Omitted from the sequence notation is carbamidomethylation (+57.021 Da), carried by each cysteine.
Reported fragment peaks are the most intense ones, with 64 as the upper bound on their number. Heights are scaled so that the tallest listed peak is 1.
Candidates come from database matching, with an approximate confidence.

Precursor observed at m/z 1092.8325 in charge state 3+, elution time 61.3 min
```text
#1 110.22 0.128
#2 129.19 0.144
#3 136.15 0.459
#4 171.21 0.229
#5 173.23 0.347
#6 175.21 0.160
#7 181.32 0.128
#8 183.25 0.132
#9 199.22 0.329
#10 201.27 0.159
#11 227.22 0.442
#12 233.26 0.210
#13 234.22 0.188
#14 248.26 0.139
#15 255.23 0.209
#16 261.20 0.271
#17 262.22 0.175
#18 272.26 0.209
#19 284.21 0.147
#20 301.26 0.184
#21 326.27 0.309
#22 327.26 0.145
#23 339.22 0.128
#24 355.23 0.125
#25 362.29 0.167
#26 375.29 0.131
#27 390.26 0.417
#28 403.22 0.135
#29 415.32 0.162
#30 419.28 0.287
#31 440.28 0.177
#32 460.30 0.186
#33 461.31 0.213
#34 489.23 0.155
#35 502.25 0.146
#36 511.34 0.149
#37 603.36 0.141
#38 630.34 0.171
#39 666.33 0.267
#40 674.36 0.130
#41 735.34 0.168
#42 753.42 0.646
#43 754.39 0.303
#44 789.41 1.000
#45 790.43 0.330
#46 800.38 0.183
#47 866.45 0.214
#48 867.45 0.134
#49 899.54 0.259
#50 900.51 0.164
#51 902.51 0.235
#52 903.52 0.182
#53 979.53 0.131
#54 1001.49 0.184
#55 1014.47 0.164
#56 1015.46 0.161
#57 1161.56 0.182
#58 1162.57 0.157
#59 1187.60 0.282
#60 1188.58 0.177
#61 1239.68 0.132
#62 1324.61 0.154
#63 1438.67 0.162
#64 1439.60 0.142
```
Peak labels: 175.21 -> y1 +R | 272.26 -> y2 +P | 460.30 -> y4 +ST | 630.34 -> y6 +AV | 261.20 -> b2 +YP | 390.26 -> b3 +E | 489.23 -> b4 +V | 603.36 -> b5 +N | 674.36 -> b6 +A | 1161.56 -> b11 | 255.23 -> y2-NH3 | 355.23 -> y3-H2O | 233.26 -> a2 | 362.29 -> a3 | 461.31 -> a4 | 110.22 -> imm H | 136.15 -> imm Y | 1162.57 -> b11 iso1
Peptide matches:
1. YPEVNASIDGDDVVYHNYFDVSM(ox)AVSTPR (confidence 90%)
Formula: C144H210N36O50S | Calculated monoisotopic mass: 3275.4717 Da | Error: +1.2 ppm | Share of listed intensity explained: 26% | Bond coverage: 10 of 28 | Protein match: Dihydrolipoyllysine-residue succinyltransferase component of 2-oxoglutarate dehydrogenase complex (sucB, P0AFG7) | Taxon: Escherichia coli | Observed mass: 3275.476 Da

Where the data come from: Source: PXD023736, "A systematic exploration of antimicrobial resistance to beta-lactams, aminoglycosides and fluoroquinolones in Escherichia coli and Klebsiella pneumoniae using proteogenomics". The sample was sourced from Escherichia coli. Overnight Mueller-Hinton II broth cultures pelleted; lysis in deoxycholate buffer with heat and sonication, reduction, alkylation, acetone precipitation, trypsin digestion; nano-LC C18 90-min gradient, Orbitrap Fusion Lumos DDA, HCD with ion trap MS/MS. Conditions of this sample: material: cell pellet; medium: Mueller-Hinton II broth; time: overnight culture. The protease used was trypsin. Fragmentation: HCD; instrument: Orbitrap Fusion Lumos. MS2 resolution: low (0.5 m/z tolerance).